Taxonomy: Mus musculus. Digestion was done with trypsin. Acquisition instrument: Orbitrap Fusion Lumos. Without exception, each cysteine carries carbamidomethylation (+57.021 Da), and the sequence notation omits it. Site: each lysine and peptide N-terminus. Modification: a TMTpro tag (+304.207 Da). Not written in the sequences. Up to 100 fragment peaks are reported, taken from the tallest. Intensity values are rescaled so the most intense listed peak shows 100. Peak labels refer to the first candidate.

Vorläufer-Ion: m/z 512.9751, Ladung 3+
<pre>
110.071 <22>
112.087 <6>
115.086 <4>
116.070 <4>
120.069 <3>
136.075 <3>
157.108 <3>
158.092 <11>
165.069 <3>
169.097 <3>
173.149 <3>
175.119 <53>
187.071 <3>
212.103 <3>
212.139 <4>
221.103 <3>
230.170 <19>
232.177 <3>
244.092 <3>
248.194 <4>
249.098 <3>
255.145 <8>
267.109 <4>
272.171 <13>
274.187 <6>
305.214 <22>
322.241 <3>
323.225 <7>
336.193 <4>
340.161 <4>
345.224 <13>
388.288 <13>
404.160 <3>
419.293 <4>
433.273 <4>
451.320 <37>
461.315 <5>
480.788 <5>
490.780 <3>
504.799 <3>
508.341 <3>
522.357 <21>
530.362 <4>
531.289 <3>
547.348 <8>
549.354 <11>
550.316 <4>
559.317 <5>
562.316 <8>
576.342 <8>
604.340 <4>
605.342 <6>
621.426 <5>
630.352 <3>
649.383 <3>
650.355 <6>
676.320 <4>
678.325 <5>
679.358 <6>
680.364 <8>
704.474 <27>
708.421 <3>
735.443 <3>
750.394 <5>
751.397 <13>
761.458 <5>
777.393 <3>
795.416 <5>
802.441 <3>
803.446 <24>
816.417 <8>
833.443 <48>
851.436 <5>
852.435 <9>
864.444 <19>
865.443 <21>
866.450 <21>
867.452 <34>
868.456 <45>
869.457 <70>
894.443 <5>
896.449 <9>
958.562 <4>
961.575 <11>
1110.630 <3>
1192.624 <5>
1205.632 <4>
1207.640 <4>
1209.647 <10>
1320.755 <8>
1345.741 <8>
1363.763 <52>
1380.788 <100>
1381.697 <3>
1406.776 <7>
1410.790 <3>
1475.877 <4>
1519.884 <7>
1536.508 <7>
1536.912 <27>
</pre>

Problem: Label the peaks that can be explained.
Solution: R-NH3 immonium (112.087), y1-H2O (157.108), y1-NH3 (158.092), y1 (175.119), y2-NH3 (255.145), y2 (272.171), cleaved tag (305.214), b1 (461.315), b2-NH3 (559.317), b2 (576.342), b3-NH3 (630.352), y3 (704.474), b5-NH3 (816.417), b5 (833.443), y6 (961.575), p (1536.912)

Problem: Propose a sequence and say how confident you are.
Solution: RDAADKPR 0.95

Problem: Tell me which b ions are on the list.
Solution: b1, b2 and b5.